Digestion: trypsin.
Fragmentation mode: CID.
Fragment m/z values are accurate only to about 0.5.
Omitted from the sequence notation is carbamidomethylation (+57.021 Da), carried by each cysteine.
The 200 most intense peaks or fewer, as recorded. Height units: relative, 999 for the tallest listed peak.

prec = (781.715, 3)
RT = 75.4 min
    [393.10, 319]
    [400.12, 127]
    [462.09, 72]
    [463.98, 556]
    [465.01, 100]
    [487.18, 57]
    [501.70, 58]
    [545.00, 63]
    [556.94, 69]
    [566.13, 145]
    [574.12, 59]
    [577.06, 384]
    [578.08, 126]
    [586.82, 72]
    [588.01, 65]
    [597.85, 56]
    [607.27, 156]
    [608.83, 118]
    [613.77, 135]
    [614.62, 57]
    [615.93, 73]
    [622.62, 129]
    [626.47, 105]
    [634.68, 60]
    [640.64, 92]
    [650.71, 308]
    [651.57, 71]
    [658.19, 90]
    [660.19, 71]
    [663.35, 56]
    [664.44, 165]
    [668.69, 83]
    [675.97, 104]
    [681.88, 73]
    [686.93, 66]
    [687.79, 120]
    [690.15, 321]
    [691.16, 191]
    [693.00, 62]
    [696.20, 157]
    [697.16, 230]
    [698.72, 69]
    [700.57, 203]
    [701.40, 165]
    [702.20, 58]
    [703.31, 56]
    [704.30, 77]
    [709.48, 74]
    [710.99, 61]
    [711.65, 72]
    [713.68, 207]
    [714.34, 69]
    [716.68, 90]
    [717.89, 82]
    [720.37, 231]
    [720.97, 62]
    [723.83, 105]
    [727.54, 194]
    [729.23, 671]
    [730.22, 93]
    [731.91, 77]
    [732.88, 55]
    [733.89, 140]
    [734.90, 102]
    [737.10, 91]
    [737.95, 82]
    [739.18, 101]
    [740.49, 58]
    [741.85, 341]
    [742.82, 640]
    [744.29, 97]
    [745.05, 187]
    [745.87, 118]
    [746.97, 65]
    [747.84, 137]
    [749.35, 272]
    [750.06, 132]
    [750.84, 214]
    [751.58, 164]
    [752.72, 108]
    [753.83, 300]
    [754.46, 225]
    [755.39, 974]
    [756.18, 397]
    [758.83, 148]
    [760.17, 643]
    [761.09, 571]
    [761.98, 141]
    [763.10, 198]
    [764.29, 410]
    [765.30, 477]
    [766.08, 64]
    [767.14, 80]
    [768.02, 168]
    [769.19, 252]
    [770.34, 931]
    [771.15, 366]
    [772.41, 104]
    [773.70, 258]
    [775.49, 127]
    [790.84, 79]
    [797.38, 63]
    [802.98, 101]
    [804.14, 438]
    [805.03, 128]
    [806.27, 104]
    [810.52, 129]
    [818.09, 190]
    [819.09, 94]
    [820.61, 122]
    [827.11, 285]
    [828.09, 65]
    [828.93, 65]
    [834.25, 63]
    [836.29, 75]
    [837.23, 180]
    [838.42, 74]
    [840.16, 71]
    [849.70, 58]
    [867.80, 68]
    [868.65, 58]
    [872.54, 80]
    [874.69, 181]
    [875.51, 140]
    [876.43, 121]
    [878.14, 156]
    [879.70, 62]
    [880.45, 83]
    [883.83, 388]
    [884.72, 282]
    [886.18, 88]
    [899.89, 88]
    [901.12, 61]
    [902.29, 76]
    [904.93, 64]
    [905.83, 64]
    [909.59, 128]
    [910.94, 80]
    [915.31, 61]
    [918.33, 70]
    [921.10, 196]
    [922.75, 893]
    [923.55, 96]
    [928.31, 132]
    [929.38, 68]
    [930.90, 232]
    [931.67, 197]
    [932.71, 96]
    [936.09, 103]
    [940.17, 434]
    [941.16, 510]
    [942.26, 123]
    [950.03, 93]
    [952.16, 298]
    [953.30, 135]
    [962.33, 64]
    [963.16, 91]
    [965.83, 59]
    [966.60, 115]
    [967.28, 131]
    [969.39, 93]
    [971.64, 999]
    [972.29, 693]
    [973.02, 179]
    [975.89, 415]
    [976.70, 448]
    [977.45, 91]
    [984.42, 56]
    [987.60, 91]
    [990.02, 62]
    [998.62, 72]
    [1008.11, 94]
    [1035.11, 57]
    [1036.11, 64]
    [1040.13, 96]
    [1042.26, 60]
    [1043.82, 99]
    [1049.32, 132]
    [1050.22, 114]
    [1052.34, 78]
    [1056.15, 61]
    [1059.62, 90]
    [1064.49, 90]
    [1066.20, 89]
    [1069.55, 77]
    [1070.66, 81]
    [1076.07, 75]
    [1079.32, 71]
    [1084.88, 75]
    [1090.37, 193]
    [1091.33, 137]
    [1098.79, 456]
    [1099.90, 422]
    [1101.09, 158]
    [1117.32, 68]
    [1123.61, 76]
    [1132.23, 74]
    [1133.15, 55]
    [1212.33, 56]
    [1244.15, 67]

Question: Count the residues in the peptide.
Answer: 20 amino acid residues.

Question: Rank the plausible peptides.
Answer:
#1 KQDDGPYPTELM(ox)DFLIAM(ox)VK (99%)

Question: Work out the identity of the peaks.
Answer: 393.10 = y3; 463.98 = y4; 465.01 = y4 isotope; 566.13 = b10++; 577.06 = y5; 578.08 = y5 isotope; 622.62 = b11++; 690.15 = y6; 696.20 = b12++; 753.83 = b13++; 770.34 = y13++; 804.14 = b7; 805.03 = b7 isotope; 827.11 = b14++; 837.23 = y7; 838.42 = y7 isotope; 883.83 = b15++; 940.17 = b16++; 975.89 = b17++; 1043.82 = y18++; 1049.32 = b18++; 1098.79 = b19++; 1212.33 = y10

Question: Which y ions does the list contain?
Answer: y3, y4, y5, y6, y7, y10, y13 and y18.